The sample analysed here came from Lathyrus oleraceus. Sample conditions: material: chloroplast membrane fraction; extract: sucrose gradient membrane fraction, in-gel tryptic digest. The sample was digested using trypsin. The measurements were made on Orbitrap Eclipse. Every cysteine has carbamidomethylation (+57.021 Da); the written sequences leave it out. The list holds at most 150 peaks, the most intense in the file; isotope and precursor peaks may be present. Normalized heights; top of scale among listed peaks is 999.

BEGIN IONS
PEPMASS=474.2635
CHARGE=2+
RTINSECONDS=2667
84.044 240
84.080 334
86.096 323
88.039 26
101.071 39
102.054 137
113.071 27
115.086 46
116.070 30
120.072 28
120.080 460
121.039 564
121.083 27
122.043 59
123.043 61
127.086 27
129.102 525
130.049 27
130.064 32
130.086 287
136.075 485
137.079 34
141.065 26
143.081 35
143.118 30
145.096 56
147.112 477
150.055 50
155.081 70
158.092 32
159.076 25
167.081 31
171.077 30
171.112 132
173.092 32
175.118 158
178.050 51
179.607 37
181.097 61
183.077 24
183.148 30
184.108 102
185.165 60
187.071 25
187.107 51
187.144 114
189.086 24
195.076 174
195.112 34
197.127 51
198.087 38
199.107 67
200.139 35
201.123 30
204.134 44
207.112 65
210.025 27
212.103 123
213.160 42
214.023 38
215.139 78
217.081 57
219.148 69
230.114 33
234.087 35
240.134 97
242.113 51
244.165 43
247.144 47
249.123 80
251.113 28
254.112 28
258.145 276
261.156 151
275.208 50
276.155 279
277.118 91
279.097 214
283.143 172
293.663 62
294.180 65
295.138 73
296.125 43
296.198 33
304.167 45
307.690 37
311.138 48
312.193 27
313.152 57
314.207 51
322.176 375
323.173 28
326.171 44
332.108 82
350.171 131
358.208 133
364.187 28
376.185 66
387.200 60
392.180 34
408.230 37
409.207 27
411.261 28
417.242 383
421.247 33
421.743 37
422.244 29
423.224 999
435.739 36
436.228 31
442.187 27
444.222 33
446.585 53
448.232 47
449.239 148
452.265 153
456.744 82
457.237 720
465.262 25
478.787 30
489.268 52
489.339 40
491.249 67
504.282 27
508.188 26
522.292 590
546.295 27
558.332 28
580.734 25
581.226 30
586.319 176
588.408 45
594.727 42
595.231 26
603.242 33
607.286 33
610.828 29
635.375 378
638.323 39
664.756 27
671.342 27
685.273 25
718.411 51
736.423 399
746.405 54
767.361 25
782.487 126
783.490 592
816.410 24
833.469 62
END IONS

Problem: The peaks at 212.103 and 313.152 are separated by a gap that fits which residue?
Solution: The peaks are 101.049 apart, matching threonine (T) with residue mass 101.048.

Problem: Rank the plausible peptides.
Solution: NPTLVFEK
Conf.: 0.99

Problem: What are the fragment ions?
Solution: 423.224 [y3+]; 522.292 [y4+]; 129.102 [y1-H2O+]; 147.112 [y1+]; 120.080 [imm. F]; 736.423 [y6+]; 417.242 [y7++]; 635.375 [y5+]; 84.080 [imm. K-NH3]; 86.096 [imm. L/I]; 130.086 [y1-NH3+]; 276.155 [y2+]; 258.145 [y2-H2O+]; 84.044 [imm. E-H2O]; 195.076 [b2-NH3+]; 102.054 [imm. E]; 212.103 [b2+]; 184.108 [a2+]; 295.138 [b3-H2O+]; 376.185 [internal-VFE]; 294.180 [internal-PTL-H2O]; 833.469 [y7+]; 313.152 [b3+]; 489.268 [internal-LVFE]; 314.207 [internal-TLV]; 718.411 [y6-H2O+]; 296.125 [b3-NH3+]; 296.198 [internal-TLV-H2O]; 411.261 [internal-PTLV]; 312.193 [internal-PTL]; 409.207 [b4-NH3+]; 504.282 [y4-H2O+]; 121.083 [imm. F isotope]; 465.262 [prec-H2O++]

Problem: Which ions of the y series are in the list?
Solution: y1, y2, y3, y4, y5, y6 and y7.

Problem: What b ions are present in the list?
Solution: b2 and b3.

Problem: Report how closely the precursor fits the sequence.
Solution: The calculated m/z comes out at 474.2635, for an error of +0.1 ppm.